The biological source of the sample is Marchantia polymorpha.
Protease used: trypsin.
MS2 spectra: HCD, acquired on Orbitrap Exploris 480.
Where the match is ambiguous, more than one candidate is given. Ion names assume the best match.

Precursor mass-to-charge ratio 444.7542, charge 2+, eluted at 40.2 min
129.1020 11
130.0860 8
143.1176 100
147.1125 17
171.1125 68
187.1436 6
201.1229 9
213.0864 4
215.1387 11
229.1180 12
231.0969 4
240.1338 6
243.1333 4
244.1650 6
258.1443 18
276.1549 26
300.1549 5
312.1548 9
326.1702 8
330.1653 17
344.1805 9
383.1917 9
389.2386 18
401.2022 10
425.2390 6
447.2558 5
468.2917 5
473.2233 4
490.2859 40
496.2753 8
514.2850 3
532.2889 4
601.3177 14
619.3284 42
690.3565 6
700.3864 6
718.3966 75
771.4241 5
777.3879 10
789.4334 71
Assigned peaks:
y1+ +K	147.1125
y2+ +E	276.1549
y3+ +L	389.2386
y4+ +T	490.2859
y5+ +E	619.3284
y6+ +V	718.3966
y7+ +A	789.4334
b2+ +VA	171.1125
y1-H2O+	129.1020
y1-NH3+	130.0860
y2-H2O+	258.1443
y5-H2O+	601.3177
y6-H2O+	700.3864
y7-H2O+	771.4241
a2+	143.1176
int TL-CO	187.1436
int VE-CO	201.1229
int ET-H2O	213.0864
int TL	215.1387
int VE	229.1180
int ET	231.0969
int LE	243.1333
int AVE	300.1549
int VET-H2O	312.1548
int ETL-H2O	326.1702
int VET	330.1653
int ETL	344.1805
int AVET	401.2022
int ETLE	473.2233
Peptide: VAVETLEK
Posterior probability: 99%
PTMs: none | From protein: transketolase (AXG93_3340s1130, A0A176VV86) | Residues: 204-211 | Precursor neutral mass: 887.494 Da | Cleavage: one end was not made by the enzyme